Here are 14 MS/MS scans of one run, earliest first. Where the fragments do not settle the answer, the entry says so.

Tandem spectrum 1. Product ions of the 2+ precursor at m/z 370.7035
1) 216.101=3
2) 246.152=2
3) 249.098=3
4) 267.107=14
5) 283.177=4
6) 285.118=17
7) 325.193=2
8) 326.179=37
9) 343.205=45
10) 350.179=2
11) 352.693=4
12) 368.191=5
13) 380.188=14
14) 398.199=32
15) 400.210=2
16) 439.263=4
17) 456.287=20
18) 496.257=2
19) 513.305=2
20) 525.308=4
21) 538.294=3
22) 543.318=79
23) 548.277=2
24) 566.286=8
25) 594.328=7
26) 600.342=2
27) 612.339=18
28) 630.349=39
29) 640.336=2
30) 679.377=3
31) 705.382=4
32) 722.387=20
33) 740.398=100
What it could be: no reliable match

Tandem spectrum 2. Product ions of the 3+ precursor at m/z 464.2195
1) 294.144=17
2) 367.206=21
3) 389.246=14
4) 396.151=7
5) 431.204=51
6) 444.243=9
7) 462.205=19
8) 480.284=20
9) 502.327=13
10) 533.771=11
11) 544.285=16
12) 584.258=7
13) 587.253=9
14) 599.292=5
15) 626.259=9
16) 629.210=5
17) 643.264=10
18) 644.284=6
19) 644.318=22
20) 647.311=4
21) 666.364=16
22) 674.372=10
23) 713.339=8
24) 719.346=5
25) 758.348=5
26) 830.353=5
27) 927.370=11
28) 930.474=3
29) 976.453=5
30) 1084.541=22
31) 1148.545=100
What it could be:
1. QNPGTYWIHM(ox)K, low
Peaks accounted for:
- y2, 294.144
- y3-CH4SO, 367.206
- y3, 431.204
- y4, 544.285
- y5-NH3, 713.339
- b7-NH3, 830.353
- y7-H2O, 976.453
- y9, 1148.545

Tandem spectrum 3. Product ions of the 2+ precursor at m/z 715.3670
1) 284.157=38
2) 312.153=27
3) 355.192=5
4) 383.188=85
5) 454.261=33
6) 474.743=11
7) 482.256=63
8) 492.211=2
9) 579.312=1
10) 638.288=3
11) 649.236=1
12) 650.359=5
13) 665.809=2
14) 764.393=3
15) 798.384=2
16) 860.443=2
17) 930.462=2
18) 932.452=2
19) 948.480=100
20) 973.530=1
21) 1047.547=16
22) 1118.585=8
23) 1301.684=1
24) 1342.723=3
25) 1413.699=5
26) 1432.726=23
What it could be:
1. D(-h2o)TIAVPSNGYAAIR, very low
2. DT(-h2o)IAVPSNGYAAIR, very low
The peaks do not settle the modification site.
Peaks accounted for for the first candidate:
- a3, 284.157
- b3, 312.153
- a4, 355.192
- b4, 383.188
- a5, 454.261
- y9²⁺, 474.743
- b5, 482.256
- b6, 579.312
- y6, 650.359
- y7, 764.393
- y9-H2O, 930.462
- y9, 948.480
- y10, 1047.547
- y11, 1118.585

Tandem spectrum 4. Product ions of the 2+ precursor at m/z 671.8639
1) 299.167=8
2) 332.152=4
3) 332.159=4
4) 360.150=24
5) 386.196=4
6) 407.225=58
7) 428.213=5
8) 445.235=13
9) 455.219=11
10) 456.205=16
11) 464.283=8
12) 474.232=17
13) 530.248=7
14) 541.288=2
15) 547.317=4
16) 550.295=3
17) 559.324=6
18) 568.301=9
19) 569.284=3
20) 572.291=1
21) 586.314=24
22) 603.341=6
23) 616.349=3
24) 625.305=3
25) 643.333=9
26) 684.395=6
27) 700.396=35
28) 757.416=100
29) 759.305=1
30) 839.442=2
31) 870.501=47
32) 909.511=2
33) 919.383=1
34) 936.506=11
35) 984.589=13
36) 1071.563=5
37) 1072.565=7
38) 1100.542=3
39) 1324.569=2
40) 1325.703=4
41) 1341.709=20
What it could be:
1. SSGQLIGPPVPYK, very high
PTMs: none
Calculated monoisotopic mass: 1341.7293 Da
Cleavages seen: 6 of 12
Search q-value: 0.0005
Protein match: Laccase BP76 (A0A0S3AND7)
Peaks accounted for:
- GQL internal, 299.167
- a4, 332.152
- b4, 360.150
- y3, 407.225
- b5-H2O, 455.219
- b5-NH3, 456.205
- b6-H2O, 568.301
- b6-NH3, 569.284
- b6, 586.314
- y5, 603.341
- b7, 643.333
- y6, 700.396
- y7, 757.416
- y8, 870.501
- b10, 936.506

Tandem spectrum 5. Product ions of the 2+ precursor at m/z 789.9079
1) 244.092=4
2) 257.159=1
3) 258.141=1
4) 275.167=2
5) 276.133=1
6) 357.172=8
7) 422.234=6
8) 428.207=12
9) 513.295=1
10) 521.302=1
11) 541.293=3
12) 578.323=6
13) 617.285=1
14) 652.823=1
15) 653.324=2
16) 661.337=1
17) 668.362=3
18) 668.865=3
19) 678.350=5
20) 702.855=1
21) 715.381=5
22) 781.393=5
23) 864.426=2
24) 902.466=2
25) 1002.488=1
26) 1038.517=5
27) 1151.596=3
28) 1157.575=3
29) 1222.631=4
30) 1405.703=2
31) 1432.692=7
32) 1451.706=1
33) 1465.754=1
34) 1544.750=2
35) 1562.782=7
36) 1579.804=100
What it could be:
1. NELAIHWHGVFQK, very high
PTMs: none
Calculated monoisotopic mass: 1577.8103 Da
Cleavages seen: 11 of 12
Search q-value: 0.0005
Protein match: Laccase BP76 (A0A0S3AND7)
Peaks accounted for:
- b2, 244.092
- y2-H2O, 257.159
- y2-NH3, 258.141
- y2, 275.167
- FQ internal, 276.133
- b3, 357.172
- y3, 422.234
- b4, 428.207
- a5, 513.295
- y4, 521.302
- b5, 541.293
- y5, 578.323
- b11²⁺, 652.823
- b11²⁺ 13C, 653.324
- y11²⁺, 668.362
- y11²⁺ 13C, 668.865
- b6, 678.350
- y6, 715.381
- precursor-NH3²⁺, 781.393
- b7, 864.426
- y8, 1038.517
- y9, 1151.596
- b10, 1157.575
- y10, 1222.631
- b12, 1432.692

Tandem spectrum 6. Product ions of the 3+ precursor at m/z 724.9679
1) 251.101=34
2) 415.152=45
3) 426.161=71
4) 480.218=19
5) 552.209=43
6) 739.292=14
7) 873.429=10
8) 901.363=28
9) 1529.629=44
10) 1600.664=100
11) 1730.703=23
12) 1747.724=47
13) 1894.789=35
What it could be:
1. YDFFANNEGTLYWHSHDG, high
PTMs: none
Calculated monoisotopic mass: 2171.8973 Da
Cleavages seen: 6 of 17
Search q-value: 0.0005
Protein match: Laccase BP76 (A0A0S3AND7)
Peaks accounted for:
- a2, 251.101
- y4, 415.152
- b3, 426.161
- FFAN internal, 480.218
- y5, 552.209
- y13, 1529.629
- y14, 1600.664
- y15-NH3, 1730.703
- y15, 1747.724
- y16, 1894.789

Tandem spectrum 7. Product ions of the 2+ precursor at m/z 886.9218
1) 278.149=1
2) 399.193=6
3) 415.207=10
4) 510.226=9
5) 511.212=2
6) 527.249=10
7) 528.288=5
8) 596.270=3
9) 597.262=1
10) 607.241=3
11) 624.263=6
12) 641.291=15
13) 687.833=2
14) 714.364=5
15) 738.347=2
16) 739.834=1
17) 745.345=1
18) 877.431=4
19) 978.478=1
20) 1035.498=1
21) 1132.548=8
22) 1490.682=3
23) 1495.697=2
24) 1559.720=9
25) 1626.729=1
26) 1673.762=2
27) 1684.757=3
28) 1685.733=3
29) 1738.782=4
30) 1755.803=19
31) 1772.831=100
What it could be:
1. VNANQNPGTYWIHMK, very high
PTMs: none
Calculated monoisotopic mass: 1771.8464 Da
Cleavages seen: 13 of 14
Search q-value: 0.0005
Protein match: Laccase BP76 (A0A0S3AND7)
Peaks accounted for:
- y2, 278.149
- b4, 399.193
- y3, 415.207
- b5-NH3, 510.226
- b5, 527.249
- y4, 528.288
- b6-NH3, 624.263
- b6, 641.291
- y11²⁺, 687.833
- y5, 714.364
- b7, 738.347
- b13-NH3²⁺, 739.834
- y6, 877.431
- y7, 978.478
- y8, 1035.498
- y9, 1132.548
- b13, 1495.697
- y13, 1559.720
- b14, 1626.729
- y14, 1673.762
- precursor, 1772.831

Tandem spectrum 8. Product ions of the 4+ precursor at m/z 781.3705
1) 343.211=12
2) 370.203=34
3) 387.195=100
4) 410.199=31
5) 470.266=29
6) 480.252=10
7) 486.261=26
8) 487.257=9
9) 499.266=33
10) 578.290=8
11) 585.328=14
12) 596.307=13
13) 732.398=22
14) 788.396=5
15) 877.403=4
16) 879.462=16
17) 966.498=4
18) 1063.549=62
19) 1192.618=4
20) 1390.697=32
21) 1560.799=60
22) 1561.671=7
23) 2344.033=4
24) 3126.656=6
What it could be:
1. YGLYVVDEANIETHGMVPM(ox)NRLTDDPR selected as M+1, very low
2. YGLYVVDEANIETHGM(ox)VPMNRLTDDPR selected as M+1, very low
The peaks do not settle the modification site.
Peaks accounted for for the first candidate:
- y3, 387.195
- b5-H2O, 578.290
- b5, 596.307

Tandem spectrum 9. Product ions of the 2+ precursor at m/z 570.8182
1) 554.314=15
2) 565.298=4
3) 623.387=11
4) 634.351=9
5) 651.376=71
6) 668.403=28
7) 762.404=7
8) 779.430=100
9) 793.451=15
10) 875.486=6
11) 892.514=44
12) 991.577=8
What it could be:
1. VPLGANVQIVM, very low
Peaks accounted for:
- a7, 623.387
- b7-NH3, 634.351
- b7, 651.376
- b8-NH3, 762.404
- b8, 779.430
- b9-NH3, 875.486
- b9, 892.514
- b10, 991.577

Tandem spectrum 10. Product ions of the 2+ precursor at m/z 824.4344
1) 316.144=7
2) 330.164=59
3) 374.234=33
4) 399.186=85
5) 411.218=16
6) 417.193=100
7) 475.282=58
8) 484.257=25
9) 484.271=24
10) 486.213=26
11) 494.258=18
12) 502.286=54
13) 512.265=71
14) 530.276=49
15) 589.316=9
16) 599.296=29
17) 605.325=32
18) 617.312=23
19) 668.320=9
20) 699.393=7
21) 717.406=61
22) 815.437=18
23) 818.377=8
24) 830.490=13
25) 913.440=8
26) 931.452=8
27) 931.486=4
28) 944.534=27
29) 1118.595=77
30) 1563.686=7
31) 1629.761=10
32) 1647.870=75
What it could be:
1. TLDSISSNLLETNLK, very high
PTMs: none
Calculated monoisotopic mass: 1646.8727 Da
Cleavages seen: 9 of 14
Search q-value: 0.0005
Protein match: Laccase BP76 (A0A0S3AND7)
Peaks accounted for:
- b3, 330.164
- y3, 374.234
- b4-H2O, 399.186
- b4, 417.193
- y4, 475.282
- b5-H2O, 512.265
- b5, 530.276
- a6, 589.316
- b6-H2O, 599.296
- b6, 617.312
- y6-H2O, 699.393
- y6, 717.406
- precursor-H2O²⁺, 815.437
- b8, 818.377
- y7, 830.490
- b9-H2O, 913.440
- b9, 931.452
- y8, 944.534
- y10, 1118.595
- precursor, 1647.870

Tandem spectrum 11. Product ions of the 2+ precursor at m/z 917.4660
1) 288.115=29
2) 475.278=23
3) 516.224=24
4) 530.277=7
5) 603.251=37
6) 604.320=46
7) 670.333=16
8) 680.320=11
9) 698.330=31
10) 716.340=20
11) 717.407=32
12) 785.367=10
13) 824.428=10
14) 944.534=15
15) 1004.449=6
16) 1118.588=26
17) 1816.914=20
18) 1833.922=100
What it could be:
1. GETLDSISSNLLETNLK, very high
PTMs: none
Calculated monoisotopic mass: 1832.9367 Da
Cleavages seen: 10 of 16
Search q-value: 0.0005
Protein match: Laccase BP76 (A0A0S3AND7)
Peaks accounted for:
- b3, 288.115
- y4, 475.278
- b5, 516.224
- b6, 603.251
- y5, 604.320
- b7-H2O, 698.330
- b7, 716.340
- y6, 717.407
- b8-H2O, 785.367
- y15²⁺, 824.428
- y8, 944.534
- b10, 1004.449
- y10, 1118.588
- precursor, 1833.922

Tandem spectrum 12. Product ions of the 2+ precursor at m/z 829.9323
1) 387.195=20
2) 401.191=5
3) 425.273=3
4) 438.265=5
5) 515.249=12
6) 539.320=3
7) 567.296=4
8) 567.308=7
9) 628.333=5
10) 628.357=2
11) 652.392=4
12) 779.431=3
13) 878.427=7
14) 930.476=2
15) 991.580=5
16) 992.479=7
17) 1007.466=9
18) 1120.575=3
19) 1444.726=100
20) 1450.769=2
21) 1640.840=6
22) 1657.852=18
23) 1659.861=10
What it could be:
1. LTPLNLESYLQPDR, very high
PTMs: none
Calculated monoisotopic mass: 1657.8675 Da
Cleavages seen: 8 of 13
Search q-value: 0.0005
Protein match: Laccase BP76 (A0A0S3AND7)
Peaks accounted for:
- y3, 387.195
- b4, 425.273
- PLNL internal, 438.265
- y4, 515.249
- b5, 539.320
- PLNLE internal, 567.308
- y5, 628.333
- b6, 652.392
- y7, 878.427
- y8, 1007.466
- y9, 1120.575
- y12, 1444.726

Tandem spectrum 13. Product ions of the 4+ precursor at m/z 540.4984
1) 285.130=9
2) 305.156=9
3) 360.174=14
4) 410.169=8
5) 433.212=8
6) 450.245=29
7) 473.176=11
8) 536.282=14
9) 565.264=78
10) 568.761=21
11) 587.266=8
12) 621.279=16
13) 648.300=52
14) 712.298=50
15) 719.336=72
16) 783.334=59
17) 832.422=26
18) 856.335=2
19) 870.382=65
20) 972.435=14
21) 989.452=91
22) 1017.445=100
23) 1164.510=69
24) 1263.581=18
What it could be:
1. FHLHGYDFFVIAM(ox)DQFR, high
PTMs: oxidation on M13
Calculated monoisotopic mass: 2158.0095 Da
Cleavages seen: 9 of 16
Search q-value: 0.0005
Protein match: Laccase BP76 (A0A0S3AND7)
Peaks accounted for:
- b2, 285.130
- y2-NH3, 305.156
- DFF internal, 410.169
- y3-NH3, 433.212
- y3, 450.245
- y4, 565.264
- y5-CH4SO, 648.300
- y5, 712.298
- y6-CH4SO, 719.336
- y6, 783.334
- y7-CH4SO, 832.422
- b7, 870.382
- a8, 989.452
- b8, 1017.445
- b9, 1164.510
- b10, 1263.581

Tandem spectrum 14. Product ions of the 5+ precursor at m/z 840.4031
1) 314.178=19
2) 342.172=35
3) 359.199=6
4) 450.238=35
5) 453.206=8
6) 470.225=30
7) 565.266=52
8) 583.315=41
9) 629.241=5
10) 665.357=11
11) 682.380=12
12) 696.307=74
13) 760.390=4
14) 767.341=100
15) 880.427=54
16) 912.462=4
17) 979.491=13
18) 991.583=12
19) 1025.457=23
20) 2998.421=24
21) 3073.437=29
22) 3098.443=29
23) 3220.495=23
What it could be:
1. GANVQIVM(ox)GDVTPASDLHHPFHLHGYDFFVIAMDQFR, high
PTMs: oxidation on M8
Calculated monoisotopic mass: 4196.9989 Da
Cleavages seen: 11 of 36
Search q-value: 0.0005
Protein match: Laccase BP76 (A0A0S3AND7)
Peaks accounted for:
- a4, 314.178
- b4, 342.172
- y3, 450.238
- b5-NH3, 453.206
- b5, 470.225
- y4, 565.266
- b6, 583.315
- b7-NH3, 665.357
- b7, 682.380
- y5, 696.307
- y6, 767.341
- y7, 880.427
- y8, 979.491
- y26, 3098.443

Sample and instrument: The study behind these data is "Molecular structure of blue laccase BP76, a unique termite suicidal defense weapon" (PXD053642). The sample originates from Neocapritermes taracua. Sample details: material: purified blue laccase BP76 protein; extract: LysC and trypsin digest. Proteolytic enzyme: trypsin. MS used: timsTOF SCP.